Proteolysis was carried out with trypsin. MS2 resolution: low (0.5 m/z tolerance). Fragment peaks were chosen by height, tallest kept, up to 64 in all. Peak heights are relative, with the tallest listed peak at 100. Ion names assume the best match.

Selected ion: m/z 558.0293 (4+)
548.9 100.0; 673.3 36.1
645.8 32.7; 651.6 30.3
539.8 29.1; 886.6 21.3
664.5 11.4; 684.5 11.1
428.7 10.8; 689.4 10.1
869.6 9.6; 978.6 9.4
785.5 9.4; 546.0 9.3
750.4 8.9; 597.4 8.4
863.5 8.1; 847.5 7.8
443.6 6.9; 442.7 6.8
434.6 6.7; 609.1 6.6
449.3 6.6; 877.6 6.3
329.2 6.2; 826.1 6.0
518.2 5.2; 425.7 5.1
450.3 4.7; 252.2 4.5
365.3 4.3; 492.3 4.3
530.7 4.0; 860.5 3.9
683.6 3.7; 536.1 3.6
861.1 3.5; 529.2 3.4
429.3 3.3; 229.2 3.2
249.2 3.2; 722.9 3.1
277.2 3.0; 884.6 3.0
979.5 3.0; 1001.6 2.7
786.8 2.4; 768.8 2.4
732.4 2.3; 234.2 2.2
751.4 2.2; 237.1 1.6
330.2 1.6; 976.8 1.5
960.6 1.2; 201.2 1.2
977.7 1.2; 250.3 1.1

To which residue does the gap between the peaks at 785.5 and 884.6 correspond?
Gap of 99.1 observed, consistent with residue mass 99.1 for valine (V).

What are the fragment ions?
492.3 is y4, 673.3 is y11^2+, 722.9 is y12^2+, 651.6 is y16^3+, 689.4 is y17^3+, 277.2 is b2, 785.5 is b6, 884.6 is b7, 826.1 is b13^2+, 869.6 is b14^2+, 664.5 is y11-18^2+, 645.8 is y16-18^3+, 249.2 is a2

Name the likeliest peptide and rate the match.
YLQDHQVPIR[Label:13C(6)15N(4)]EFNSYGSR[Label:13C(6)15N(4)]
Posterior probability: 99%
Alternative assignments: nothing close

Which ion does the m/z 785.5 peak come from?
The signal at m/z 785.5 is annotated b6: the first 6 residues (YLQDHQ), charge 1+.

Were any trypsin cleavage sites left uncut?
Count: 0.

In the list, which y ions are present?
y4, y11, y12, y16 and y17.

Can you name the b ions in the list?
b2, b6, b7, b13 and b14.